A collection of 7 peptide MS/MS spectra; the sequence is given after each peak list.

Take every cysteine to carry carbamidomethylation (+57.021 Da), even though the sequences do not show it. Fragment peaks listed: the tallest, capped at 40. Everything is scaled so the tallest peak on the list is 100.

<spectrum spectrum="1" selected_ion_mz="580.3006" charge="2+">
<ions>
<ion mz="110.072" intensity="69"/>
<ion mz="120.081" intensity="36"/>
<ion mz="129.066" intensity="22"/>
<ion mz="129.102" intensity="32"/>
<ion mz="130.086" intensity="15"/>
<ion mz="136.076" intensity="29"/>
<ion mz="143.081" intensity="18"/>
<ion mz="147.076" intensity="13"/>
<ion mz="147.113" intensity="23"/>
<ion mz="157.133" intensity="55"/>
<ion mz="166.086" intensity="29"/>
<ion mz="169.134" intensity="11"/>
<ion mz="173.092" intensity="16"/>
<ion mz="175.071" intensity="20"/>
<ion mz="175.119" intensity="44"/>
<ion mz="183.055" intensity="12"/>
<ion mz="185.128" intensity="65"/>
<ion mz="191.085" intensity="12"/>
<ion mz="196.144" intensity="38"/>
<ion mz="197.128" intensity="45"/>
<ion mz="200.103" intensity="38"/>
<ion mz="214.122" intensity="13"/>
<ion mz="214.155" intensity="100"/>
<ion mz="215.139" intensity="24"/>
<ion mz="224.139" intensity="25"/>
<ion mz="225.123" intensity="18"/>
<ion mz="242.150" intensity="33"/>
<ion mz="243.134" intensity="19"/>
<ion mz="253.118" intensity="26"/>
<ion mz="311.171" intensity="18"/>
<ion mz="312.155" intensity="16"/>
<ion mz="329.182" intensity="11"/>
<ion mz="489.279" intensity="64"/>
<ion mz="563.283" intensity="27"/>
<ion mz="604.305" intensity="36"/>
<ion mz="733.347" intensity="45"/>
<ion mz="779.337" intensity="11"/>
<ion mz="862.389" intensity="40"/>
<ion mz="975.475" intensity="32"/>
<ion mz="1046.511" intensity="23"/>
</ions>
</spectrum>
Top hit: IALEEN(+0.98)NLSR (prob. 0.95)
Mass error: -1.2 ppm | Share of listed intensity explained: 33% | Order not shown by the fragments: N7-S9
Peak assignments: y1 = 175.119, y4 = 489.279, y5 = 604.305, y6 = 733.347, y7 = 862.389, y8 = 975.475, y9 = 1046.511, b2 = 185.128, a2 = 157.133

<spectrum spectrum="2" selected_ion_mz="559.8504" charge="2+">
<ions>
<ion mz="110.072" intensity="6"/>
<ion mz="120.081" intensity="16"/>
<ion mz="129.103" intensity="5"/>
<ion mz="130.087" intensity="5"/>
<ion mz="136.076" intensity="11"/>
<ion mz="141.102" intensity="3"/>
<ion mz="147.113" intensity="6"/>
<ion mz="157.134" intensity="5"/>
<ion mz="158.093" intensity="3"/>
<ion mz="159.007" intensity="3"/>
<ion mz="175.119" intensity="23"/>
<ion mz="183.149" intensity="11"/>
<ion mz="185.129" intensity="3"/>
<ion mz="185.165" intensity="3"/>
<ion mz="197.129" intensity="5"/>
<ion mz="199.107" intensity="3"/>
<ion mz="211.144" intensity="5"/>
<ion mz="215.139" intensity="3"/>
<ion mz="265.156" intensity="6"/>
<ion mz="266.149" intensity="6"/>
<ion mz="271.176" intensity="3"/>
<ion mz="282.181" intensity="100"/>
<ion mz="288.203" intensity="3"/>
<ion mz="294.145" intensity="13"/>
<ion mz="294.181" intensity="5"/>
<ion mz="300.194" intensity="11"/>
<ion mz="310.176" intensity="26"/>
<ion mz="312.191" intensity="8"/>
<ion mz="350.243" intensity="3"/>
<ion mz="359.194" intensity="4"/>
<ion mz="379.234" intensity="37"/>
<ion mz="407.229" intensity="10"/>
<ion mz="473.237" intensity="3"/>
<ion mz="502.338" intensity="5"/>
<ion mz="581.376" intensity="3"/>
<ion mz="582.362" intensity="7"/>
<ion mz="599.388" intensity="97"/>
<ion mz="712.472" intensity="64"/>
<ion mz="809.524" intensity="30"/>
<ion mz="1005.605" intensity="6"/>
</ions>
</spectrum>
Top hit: LTKLQKPYK (prob. 0.98)
Mass error: +0.3 ppm | Share of listed intensity explained: 30% | Protein's organism: Spodoptera frugiperda | Order not shown by the fragments: K3-K6
Peak assignments: y1 = 147.113, y2 = 310.176, y3 = 407.229, y8 = 1005.605, b2 = 215.139, b6 = 712.472, b7 = 809.524, y1-H2O = 129.103, y1-NH3 = 130.087, b2-H2O = 197.129, immonium Y = 136.076

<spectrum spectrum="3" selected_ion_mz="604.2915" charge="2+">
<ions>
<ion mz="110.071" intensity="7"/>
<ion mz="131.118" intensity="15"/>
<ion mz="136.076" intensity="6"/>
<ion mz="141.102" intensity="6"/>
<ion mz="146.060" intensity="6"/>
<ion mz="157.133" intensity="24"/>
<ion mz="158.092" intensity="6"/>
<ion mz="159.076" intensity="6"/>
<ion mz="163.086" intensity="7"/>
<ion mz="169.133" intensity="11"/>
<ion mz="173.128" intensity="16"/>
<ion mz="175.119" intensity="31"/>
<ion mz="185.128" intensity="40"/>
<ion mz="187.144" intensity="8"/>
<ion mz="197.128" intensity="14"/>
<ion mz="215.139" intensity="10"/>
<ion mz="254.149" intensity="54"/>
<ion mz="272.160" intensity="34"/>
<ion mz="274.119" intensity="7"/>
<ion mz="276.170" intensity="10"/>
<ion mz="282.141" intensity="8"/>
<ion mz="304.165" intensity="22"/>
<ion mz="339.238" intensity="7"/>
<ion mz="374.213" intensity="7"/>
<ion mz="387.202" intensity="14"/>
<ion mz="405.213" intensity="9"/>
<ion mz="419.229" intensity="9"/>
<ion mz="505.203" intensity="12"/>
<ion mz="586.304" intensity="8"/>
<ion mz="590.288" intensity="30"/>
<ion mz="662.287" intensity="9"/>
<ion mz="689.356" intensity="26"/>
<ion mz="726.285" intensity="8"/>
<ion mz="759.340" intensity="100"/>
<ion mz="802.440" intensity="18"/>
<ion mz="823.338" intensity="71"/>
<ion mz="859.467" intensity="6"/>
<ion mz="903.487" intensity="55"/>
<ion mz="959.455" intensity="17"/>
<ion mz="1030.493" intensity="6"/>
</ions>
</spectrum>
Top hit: IASLPGM(+15.99)W(+31.99)ER (prob. 0.85)
Mass error: -1.5 ppm | Share of listed intensity explained: 57% | Order not shown by the fragments: I1-A2, G6-W8
Peak assignments: y1 = 175.119, y2 = 304.165, y5 = 726.285, y6 = 823.338, b2 = 185.128, b3 = 272.160, y1-NH3 = 158.092, y3-NH3 = 505.203, y5-CH4SO = 662.287, y6-CH4SO = 759.340, y8-CH4SO = 959.455, y9-CH4SO = 1030.493, b3-H2O = 254.149, a2 = 157.133

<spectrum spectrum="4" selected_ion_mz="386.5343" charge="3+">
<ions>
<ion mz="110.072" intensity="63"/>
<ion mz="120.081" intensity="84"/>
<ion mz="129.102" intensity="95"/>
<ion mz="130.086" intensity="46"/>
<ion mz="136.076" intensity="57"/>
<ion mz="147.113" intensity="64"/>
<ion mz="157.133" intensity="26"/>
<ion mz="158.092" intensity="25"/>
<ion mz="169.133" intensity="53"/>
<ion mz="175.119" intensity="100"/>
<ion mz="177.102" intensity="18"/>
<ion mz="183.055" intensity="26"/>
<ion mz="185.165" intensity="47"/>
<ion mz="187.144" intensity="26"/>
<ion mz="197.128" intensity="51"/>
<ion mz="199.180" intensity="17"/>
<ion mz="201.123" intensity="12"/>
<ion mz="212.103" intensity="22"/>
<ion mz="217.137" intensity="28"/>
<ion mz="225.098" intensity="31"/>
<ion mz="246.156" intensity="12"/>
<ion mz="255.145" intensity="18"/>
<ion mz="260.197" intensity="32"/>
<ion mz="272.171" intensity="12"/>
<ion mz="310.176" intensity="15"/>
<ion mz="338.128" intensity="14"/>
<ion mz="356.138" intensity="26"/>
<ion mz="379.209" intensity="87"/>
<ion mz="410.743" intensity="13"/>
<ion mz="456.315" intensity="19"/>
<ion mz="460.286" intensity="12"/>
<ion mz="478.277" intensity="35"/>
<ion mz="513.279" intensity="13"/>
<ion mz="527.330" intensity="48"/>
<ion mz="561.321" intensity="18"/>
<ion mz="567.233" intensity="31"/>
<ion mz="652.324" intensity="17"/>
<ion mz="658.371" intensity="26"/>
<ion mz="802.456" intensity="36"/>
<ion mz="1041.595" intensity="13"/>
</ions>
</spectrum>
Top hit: MSHPNIVGFR (prob. 0.99)
Mass error: -0.1 ppm | Share of listed intensity explained: 36% | Order not shown by the fragments: M1-H3, P4-N5, G8-F9
Peak assignments: y1 = 175.119, y3 = 379.209, y4 = 478.277, y7 = 802.456, b3 = 356.138, b5 = 567.233, y1-NH3 = 158.092, b3-H2O = 338.128, immonium H = 110.072, immonium F = 120.081

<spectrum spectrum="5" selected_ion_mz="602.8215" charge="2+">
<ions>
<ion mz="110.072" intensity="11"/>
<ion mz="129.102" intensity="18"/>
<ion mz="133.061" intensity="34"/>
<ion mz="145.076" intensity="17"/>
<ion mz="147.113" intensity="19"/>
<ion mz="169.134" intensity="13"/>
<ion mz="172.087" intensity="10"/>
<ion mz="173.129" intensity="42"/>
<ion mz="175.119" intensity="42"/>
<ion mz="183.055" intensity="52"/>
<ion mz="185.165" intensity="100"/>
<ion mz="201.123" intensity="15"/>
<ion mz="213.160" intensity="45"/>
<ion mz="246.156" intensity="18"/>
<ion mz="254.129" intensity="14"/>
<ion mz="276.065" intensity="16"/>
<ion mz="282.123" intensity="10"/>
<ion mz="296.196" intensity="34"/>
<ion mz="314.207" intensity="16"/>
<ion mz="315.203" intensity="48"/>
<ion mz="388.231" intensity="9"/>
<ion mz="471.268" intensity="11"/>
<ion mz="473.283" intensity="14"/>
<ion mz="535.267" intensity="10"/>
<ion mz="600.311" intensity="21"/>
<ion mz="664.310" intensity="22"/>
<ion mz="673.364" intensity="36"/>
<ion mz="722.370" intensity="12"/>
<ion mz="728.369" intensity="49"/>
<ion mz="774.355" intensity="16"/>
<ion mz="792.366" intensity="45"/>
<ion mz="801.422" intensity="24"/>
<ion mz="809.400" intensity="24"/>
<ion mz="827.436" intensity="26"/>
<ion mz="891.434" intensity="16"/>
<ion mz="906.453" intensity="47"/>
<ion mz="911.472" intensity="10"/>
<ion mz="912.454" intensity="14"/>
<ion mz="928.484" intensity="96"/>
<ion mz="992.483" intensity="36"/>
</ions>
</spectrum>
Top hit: VITVQEM(+15.99)AAAR (prob. 0.99)
Mass error: +0.2 ppm | Share of listed intensity explained: 55% | Order not shown by the fragments: V1-I2
Peak assignments: y1 = 175.119, y2 = 246.156, y4 = 388.231, y5 = 535.267, y6 = 664.310, y7 = 792.366, y8 = 891.434, y9 = 992.483, b2 = 213.160, b3 = 314.207, y5-CH4SO = 471.268, y6-CH4SO = 600.311, y7-CH4SO = 728.369, y7-H2O = 774.355, y8-CH4SO = 827.436, y9-CH4SO = 928.484, b3-H2O = 296.196, a2 = 185.165

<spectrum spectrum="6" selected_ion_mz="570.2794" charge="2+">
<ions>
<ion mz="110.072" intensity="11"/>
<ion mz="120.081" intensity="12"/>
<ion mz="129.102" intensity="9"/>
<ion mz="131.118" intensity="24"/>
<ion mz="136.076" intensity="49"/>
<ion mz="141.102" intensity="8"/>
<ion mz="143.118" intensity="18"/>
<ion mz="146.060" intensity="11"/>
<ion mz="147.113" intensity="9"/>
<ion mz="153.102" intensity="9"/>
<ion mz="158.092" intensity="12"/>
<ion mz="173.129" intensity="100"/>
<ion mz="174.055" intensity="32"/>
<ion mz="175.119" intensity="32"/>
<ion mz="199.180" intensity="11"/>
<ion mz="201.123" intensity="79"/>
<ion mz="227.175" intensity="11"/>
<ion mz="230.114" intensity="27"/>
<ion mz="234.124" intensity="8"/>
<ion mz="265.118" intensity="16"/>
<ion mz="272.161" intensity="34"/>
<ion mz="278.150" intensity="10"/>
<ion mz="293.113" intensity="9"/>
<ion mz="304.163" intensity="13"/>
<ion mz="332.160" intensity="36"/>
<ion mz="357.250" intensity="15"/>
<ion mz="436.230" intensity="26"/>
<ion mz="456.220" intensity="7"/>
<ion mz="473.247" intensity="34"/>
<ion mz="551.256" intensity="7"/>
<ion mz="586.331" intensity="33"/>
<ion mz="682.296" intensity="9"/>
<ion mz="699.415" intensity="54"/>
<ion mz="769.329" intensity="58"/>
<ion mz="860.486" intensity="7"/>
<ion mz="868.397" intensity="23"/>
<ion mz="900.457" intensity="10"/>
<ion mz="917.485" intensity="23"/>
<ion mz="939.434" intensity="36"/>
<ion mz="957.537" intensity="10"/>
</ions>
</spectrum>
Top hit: SLAVSMDNFR (prob. 0.99)
Mass error: +0.1 ppm | Share of listed intensity explained: 45% | Order not shown by the fragments: S1-L2, N8-F9
Peak assignments: y1 = 175.119, y3 = 436.230, y4 = 551.256, y5 = 682.296, y6 = 769.329, y7 = 868.397, y8 = 939.434, b2 = 201.123, b3 = 272.161, y1-NH3 = 158.092, a2 = 173.129, immonium F = 120.081

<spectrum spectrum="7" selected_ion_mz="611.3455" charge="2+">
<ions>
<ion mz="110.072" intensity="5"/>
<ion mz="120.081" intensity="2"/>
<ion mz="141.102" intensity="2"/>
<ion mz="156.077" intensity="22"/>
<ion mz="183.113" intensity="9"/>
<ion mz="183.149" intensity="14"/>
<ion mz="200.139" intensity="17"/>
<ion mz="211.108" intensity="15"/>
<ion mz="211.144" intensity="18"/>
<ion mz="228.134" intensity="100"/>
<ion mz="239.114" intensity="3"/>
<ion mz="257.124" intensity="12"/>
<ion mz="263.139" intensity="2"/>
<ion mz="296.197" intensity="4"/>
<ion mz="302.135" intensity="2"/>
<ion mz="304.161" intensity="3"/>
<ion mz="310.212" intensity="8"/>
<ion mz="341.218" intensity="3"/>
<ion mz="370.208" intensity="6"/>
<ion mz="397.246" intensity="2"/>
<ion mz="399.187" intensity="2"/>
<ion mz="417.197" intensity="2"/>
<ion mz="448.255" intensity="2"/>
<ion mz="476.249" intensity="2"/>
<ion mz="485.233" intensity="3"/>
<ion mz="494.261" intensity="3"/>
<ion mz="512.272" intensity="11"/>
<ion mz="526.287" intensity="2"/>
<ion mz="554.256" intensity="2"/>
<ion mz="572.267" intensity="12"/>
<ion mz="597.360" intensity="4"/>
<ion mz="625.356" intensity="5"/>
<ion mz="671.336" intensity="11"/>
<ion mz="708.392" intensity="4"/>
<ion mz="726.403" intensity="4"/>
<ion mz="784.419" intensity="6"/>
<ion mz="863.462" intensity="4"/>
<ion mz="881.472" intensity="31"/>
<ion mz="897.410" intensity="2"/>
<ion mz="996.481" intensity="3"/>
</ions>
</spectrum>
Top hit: INIPLVSDLTH (prob. 0.99)
Mass error: -0.0 ppm | Share of listed intensity explained: 87% | Protein's organism: Spodoptera frugiperda | Order not shown by the fragments: I1-N2
Peak assignments: y1 = 156.077, y2 = 257.124, y3 = 370.208, y4 = 485.233, y5 = 572.267, y6 = 671.336, y7 = 784.419, y8 = 881.472, b2 = 228.134, b3 = 341.218, y2-H2O = 239.114, y5-H2O = 554.256, y8-H2O = 863.462, b2-NH3 = 211.108, a2 = 200.139, internal IP-CO = 183.149, internal IP = 211.144, internal VSD = 302.135, internal PLV = 310.212, internal PLVS = 397.246, internal SDLT = 417.197, internal PLVSD = 512.272, internal PLVSDL = 625.356, immonium H = 110.072

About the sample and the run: Species listed for the study: Spodoptera frugiperda and Trichoplusia ni. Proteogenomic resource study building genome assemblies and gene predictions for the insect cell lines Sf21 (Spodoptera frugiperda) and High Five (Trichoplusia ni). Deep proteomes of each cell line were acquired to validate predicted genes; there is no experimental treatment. The sample was digested using trypsin. Fragment m/z values are singly charged equivalents where a charge could be assigned, and as recorded otherwise.